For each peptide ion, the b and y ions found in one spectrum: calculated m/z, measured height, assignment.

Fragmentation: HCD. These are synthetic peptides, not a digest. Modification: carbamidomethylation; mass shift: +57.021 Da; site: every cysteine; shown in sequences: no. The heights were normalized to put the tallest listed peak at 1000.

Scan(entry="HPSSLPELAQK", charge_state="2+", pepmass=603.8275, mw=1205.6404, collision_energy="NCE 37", peaks={
    147.113: (170, "y1"),
    235.119: (1000, "b2"),
    275.171: (110, "y2"),
    310.164: (30, "b6(2+)"),
    322.151: (20, "b3"),
    343.198: (20, "y6(2+)"),
    346.208: (180, "y3"),
    374.685: (10, "b7(2+)"),
    431.227: (20, "b8(2+)"),
    459.293: (150, "y4"),
    522.267: (110, "b5"),
    535.298: (30, "y10(2+)"),
    588.335: (20, "y5"),
    685.388: (420, "y6"),
    748.362: (180, "b7"),
    798.472: (40, "y7"),
    861.446: (60, "b8"),
    885.504: (70, "y8"),
    932.484: (50, "b9"),
    972.536: (130, "y9"),
    1069.589: (110, "y10")
})

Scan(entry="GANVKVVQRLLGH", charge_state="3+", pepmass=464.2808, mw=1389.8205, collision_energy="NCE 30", peaks={
    129.066: (200, "b2"),
    156.077: (460, "y1"),
    213.098: (220, "y2"),
    243.109: (360, "b3"),
    326.182: (60, "y3"),
    334.708: (30, "b7(2+)"),
    342.177: (90, "b4"),
    362.217: (20, "y6(2+)"),
    411.751: (150, "y7(2+)"),
    461.285: (380, "y8(2+)"),
    476.788: (70, "b9(2+)"),
    525.333: (1000, "y9(2+)"),
    533.330: (30, "b10(2+)"),
    569.341: (40, "b6"),
    574.867: (330, "y10(2+)"),
    589.872: (50, "b11(2+)"),
    595.367: (40, "y5"),
    618.383: (150, "b12(2+)"),
    631.888: (310, "y11(2+)"),
    668.409: (30, "b7"),
    723.426: (100, "y6"),
    822.494: (180, "y7"),
    921.563: (130, "y8"),
    1049.658: (30, "y9")
})

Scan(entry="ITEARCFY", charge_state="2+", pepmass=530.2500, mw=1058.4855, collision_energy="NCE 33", peaks={
    182.081: (150, "y1"),
    215.139: (160, "b2"),
    329.150: (20, "y2"),
    473.708: (20, "y7(2+)"),
    489.180: (20, "y3"),
    571.320: (30, "b5"),
    645.281: (70, "y4"),
    716.318: (430, "y5"),
    731.350: (50, "b6"),
    845.361: (940, "y6"),
    878.419: (60, "b7"),
    946.409: (1000, "y7")
})

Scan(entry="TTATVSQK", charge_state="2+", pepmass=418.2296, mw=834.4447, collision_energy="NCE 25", peaks={
    147.113: (100, "y1"),
    203.103: (350, "b2"),
    275.171: (25, "y2"),
    362.203: (150, "y3"),
    367.706: (50, "y7(2+)"),
    461.272: (125, "y4"),
    562.320: (300, "y5"),
    633.357: (1000, "y6"),
    734.404: (125, "y7")
})

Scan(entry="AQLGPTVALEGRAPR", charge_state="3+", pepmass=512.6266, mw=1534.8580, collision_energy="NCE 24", peaks={
    172.108: (10, "y3(2+)"),
    200.103: (300, "b2"),
    313.187: (50, "b3"),
    370.208: (10, "b4"),
    435.251: (20, "y8(2+)"),
    583.836: (190, "y11(2+)"),
    612.346: (640, "y12(2+)"),
    668.888: (1000, "y13(2+)")
})

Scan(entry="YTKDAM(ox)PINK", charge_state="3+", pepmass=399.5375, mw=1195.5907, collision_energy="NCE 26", peaks={
    147.113: (80, "y1"),
    236.150: (170, "y4(2+)"),
    261.156: (380, "y2"),
    265.118: (90, "b2"),
    290.142: (20, "b5(2+)"),
    363.660: (70, "b6(2+)"),
    374.240: (80, "y3"),
    466.747: (330, "y8(2+)"),
    471.293: (1000, "y4"),
    517.271: (720, "y9(2+)"),
    579.277: (170, "b5"),
    618.328: (40, "y5"),
    689.365: (70, "y6"),
    726.313: (70, "b6"),
    804.392: (310, "y7")
})

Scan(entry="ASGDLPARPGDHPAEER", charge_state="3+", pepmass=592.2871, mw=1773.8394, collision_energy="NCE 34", peaks={
    159.076: (120, "b2"),
    175.119: (80, "y1"),
    301.151: (120, "y5(2+)"),
    304.162: (130, "y2"),
    331.125: (140, "b4"),
    369.680: (20, "y6(2+)"),
    433.204: (20, "y3"),
    444.209: (20, "b5"),
    504.241: (80, "y4"),
    582.281: (20, "y10(2+)"),
    601.294: (230, "y5"),
    617.800: (60, "y11(2+)"),
    636.310: (20, "b13(2+)"),
    666.326: (1000, "y12(2+)"),
    722.868: (380, "y13(2+)"),
    738.353: (330, "y6"),
    780.382: (90, "y14(2+)"),
    808.892: (300, "y15(2+)"),
    852.408: (140, "y16(2+)"),
    1007.454: (90, "y9"),
    1037.501: (50, "b11"),
    1174.560: (30, "b12")
})

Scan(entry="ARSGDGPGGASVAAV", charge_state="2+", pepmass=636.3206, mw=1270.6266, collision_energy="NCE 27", peaks={
    118.086: (120, "y1"),
    189.123: (440, "y2"),
    228.146: (30, "b2"),
    260.160: (170, "y3"),
    359.229: (30, "y4"),
    378.175: (40, "b9(2+)"),
    413.694: (130, "b10(2+)"),
    446.261: (20, "y5"),
    457.210: (230, "b11(2+)"),
    487.226: (90, "b5"),
    506.744: (510, "b12(2+)"),
    542.263: (1000, "b13(2+)"),
    544.247: (40, "b6"),
    577.781: (410, "b14(2+)"),
    698.322: (40, "b8"),
    728.394: (10, "y9"),
    755.343: (50, "b9"),
    785.415: (10, "y10"),
    826.380: (130, "b10"),
    913.412: (160, "b11"),
    1012.481: (280, "b12"),
    1083.518: (280, "b13"),
    1154.555: (70, "b14")
})

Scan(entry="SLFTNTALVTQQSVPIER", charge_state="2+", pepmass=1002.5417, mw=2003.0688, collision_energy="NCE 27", peaks={
    175.119: (60, "y1"),
    201.123: (60, "b2"),
    304.162: (50, "y2"),
    348.192: (50, "b3"),
    417.246: (10, "y3"),
    449.239: (40, "b4"),
    514.298: (1000, "y4"),
    563.282: (20, "b5"),
    613.367: (80, "y5"),
    664.330: (40, "b6"),
    700.399: (120, "y6"),
    735.367: (40, "b7"),
    828.457: (140, "y7"),
    848.451: (60, "b8"),
    947.520: (70, "b9"),
    956.516: (150, "y8"),
    1048.567: (20, "b10"),
    1057.564: (600, "y9"),
    1156.632: (370, "y10"),
    1176.626: (10, "b11"),
    1269.716: (300, "y11"),
    1304.684: (30, "b12"),
    1340.753: (200, "y12"),
    1441.801: (90, "y13"),
    1555.844: (70, "y14"),
    1656.891: (30, "y15")
})

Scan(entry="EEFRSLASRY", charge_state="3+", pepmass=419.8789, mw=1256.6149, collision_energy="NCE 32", peaks={
    182.081: (50, "y1"),
    338.182: (30, "y2"),
    425.214: (330, "y3"),
    426.738: (160, "y7(2+)"),
    496.251: (1000, "y4"),
    500.272: (390, "y8(2+)"),
    564.793: (110, "y9(2+)"),
    609.336: (60, "y5"),
    696.367: (90, "y6")
})

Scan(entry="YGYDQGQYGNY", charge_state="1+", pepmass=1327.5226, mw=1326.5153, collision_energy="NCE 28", peaks={
    221.092: (100, "b2"),
    296.124: (100, "y2"),
    353.146: (100, "y3"),
    384.155: (120, "b3"),
    499.182: (550, "b4"),
    516.209: (530, "y4"),
    627.241: (470, "b5"),
    644.267: (200, "y5"),
    684.262: (520, "b6"),
    701.289: (810, "y6"),
    812.321: (1000, "b7"),
    829.348: (290, "y7"),
    944.374: (100, "y8"),
    975.384: (650, "b8"),
    1032.406: (210, "b9"),
    1107.438: (80, "y9"),
    1146.449: (320, "b10"),
    1164.459: (50, "y10")
})

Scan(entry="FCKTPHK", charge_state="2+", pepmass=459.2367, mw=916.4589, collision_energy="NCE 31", peaks={
    147.113: (550, "y1"),
    284.172: (100, "y2"),
    308.106: (510, "b2"),
    381.224: (270, "y3"),
    385.703: (1000, "y6(2+)"),
    482.272: (260, "y4"),
    610.367: (1000, "y5"),
    770.398: (350, "y6"),
    771.361: (350, "b6")
})